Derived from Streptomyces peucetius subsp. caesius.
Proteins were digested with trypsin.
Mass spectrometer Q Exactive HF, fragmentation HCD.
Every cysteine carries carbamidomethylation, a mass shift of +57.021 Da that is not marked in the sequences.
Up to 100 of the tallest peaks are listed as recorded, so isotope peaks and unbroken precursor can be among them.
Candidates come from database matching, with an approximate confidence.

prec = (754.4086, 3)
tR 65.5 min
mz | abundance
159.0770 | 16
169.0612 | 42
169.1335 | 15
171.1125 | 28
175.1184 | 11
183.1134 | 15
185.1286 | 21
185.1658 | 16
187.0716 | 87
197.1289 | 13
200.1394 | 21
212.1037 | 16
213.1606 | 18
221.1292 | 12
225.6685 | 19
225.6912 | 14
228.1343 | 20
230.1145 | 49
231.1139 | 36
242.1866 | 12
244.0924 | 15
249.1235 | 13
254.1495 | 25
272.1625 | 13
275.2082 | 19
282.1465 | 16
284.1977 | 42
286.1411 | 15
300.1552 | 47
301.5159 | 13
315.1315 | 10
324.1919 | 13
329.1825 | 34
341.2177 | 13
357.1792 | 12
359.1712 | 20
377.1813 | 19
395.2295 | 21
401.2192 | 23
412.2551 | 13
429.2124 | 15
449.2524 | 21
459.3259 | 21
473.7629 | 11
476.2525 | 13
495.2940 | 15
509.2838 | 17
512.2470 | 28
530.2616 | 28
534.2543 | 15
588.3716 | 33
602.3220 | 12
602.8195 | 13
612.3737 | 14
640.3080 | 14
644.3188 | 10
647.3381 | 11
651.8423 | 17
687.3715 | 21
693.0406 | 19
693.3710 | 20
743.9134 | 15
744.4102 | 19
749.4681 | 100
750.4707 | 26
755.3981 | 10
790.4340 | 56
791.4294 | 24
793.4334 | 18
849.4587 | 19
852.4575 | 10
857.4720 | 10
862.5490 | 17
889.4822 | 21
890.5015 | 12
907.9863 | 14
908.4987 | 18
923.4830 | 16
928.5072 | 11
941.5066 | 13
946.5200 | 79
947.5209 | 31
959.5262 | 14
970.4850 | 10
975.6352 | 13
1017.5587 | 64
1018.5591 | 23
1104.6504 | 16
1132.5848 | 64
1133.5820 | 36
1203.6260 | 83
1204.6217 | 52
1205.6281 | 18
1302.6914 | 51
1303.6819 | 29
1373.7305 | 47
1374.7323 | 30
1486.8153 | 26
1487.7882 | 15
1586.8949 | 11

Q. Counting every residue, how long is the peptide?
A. Number of residues: 22.

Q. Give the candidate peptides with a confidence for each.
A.
  EGLFTQVLAVADAGVSDEALKK: firm, 99%

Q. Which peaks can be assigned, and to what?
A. y2 +KK (275.2082); y4 +AL (459.3259); y5 +E (588.3716); y7 +SD (790.4340); y9 +GV (946.5200); y9++ (473.7629); y10 +A (1017.5587); y10++ (509.2838); y11 +D (1132.5848); y12 +A (1203.6260); y12++ (602.3220); y13 +V (1302.6914); y13++ (651.8423); y14 +A (1373.7305); y14++ (687.3715); y15 +L (1486.8153); y15++ (743.9134); y16++ +V (793.4334); y17++ +Q (857.4720); y18++ +T (907.9863); b2 +EG (187.0716); b3 +L (300.1552); b9 (959.5262); y9-H2O (928.5072); b2-H2O (169.0612); b3-H2O (282.1465); b4-H2O (429.2124); b5-H2O (530.2616); b9-H2O (941.5066); a2 (159.0770); a3 (272.1625); int. GL (171.1125); int. LA (185.1286); int. VL-CO (185.1658); int. QV-CO (200.1394); int. TQ-H2O (212.1037); int. VL (213.1606); int. FT-CO (221.1292); int. QV (228.1343); int. TQ (230.1145); int. FT-H2O (231.1139); int. LK (242.1866); int. DAG (244.0924); int. FT (249.1235); int. VLA (284.1977); int. VAD (286.1411); int. ADAG (315.1315); int. TQV (329.1825); int. QVL (341.2177); int. AVAD (357.1792); int. FTQ-H2O (359.1712); int. FTQ (377.1813); int. QVLA (412.2551); int. FTQV (476.2525); y12++ 13C (602.8195); y15++ 13C (744.4102); y9 13C (947.5209); y10 13C (1018.5591); y11 13C (1133.5820); y12 13C (1204.6217); y12 13C2 (1205.6281); y14 13C (1374.7323)
Likely also present: GYELALIPAVPLPR, charge 2, m/z 754.95; its peaks: y1 (175.1184); b5 (534.2543); b6 (647.3381); y7 (749.4681); y8 (862.5490); y9 (975.6352)